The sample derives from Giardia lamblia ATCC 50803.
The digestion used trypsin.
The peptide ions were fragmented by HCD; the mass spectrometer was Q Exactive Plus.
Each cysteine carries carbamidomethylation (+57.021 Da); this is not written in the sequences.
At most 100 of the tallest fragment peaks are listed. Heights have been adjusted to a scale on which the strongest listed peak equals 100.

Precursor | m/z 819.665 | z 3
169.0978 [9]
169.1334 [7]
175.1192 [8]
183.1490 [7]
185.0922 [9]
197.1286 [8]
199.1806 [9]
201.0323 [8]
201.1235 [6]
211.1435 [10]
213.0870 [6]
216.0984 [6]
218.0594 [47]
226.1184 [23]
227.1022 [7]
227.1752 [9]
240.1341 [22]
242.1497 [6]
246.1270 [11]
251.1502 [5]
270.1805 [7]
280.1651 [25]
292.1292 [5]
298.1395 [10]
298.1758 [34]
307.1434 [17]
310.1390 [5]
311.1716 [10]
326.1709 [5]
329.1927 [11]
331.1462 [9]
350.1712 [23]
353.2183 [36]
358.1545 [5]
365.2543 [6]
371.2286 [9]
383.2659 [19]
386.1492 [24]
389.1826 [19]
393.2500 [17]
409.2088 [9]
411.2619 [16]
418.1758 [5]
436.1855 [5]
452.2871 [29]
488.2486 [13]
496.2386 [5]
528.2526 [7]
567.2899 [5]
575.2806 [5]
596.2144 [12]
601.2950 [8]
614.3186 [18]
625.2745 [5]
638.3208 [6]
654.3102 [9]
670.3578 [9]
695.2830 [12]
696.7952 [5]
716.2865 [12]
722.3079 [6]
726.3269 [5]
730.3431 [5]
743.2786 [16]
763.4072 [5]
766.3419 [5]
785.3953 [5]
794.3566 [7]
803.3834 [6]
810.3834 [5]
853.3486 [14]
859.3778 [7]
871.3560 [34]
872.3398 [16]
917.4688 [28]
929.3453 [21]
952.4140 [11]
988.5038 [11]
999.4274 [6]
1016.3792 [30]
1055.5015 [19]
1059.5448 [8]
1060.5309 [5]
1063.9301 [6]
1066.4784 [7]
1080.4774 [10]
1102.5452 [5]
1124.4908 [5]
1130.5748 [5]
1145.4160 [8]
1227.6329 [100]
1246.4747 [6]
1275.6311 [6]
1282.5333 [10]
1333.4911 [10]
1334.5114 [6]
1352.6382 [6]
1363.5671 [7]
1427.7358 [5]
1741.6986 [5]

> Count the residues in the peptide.
A total of 21 residues.

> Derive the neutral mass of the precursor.
The m/z less the proton mass (1.00728), all multiplied by 3, is 2455.973 Da.

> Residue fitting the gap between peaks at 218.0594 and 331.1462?
Between the peaks lies a gap of 113.0868, matching leucine or isoleucine (L/I), for which the residue mass is 113.0841.

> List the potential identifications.
#1 GCIPQCPPDVSTESGEFCECK	0.99

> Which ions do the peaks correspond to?
b(2) (218.0594) | y(15)²⁺ (871.3560) | y(8) (1016.3792) | int(PQC) (386.1492) | y(7) (929.3453) | y(2) (307.1434) | y(6) (872.3398) | y(5) (743.2786) | b(6) (716.2865) | y(4) (596.2144) | int(PQCPPD) (695.2830) | y(11) (1333.4911) | b(3) (331.1462) | int(PPDV) (409.2088) | y(9) (1145.4160) | y(18)²⁺ (1063.9301) | y(10) (1246.4747) | int(PPDVS) (496.2386) | int(PPD) (310.1390) | y(3) (436.1855) | y(3)-H2O (418.1758) | b(10) (1124.4908) | y(15) (1741.6986)

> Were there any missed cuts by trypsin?
There are none.